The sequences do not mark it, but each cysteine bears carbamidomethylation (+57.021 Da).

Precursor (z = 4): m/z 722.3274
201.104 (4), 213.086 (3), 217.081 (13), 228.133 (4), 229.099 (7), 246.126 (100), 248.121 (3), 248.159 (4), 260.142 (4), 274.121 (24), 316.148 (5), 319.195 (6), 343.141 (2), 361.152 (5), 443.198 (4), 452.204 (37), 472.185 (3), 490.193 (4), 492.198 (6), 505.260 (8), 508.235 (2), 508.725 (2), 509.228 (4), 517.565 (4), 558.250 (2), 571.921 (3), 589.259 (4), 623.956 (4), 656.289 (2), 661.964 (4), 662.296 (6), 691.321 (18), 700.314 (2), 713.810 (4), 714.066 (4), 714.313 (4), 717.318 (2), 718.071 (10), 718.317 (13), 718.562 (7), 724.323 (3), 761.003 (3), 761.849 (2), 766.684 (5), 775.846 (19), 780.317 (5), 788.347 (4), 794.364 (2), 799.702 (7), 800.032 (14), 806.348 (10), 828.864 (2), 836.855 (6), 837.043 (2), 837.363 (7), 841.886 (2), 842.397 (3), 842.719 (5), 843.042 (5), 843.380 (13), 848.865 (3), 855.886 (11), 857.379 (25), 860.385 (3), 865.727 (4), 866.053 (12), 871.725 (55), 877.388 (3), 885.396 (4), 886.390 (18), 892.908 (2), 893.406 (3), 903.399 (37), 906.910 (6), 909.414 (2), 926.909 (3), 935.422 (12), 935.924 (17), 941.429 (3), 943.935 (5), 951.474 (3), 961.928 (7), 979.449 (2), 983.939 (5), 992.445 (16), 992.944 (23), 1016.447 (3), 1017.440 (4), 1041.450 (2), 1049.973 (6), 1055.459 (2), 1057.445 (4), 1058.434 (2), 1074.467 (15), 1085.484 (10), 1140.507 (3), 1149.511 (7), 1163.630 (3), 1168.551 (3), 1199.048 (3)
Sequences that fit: unassigned
Observed mass: 2885.280 Da

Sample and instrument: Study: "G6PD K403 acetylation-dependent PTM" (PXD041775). The sample was prepared from Homo sapiens. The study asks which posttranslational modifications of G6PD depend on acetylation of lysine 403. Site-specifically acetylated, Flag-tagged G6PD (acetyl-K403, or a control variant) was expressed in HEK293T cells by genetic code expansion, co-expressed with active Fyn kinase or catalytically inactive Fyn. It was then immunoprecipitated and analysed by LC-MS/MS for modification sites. Conditions of this sample: strain: HEK293T; material: immunoprecipitated Flag-tagged G6PD (gel band); extract: anti-Flag immunoprecipitation, in-gel tryptic digest. Digestion enzyme: trypsin. How were the spectra acquired? On Q Exactive, using HCD.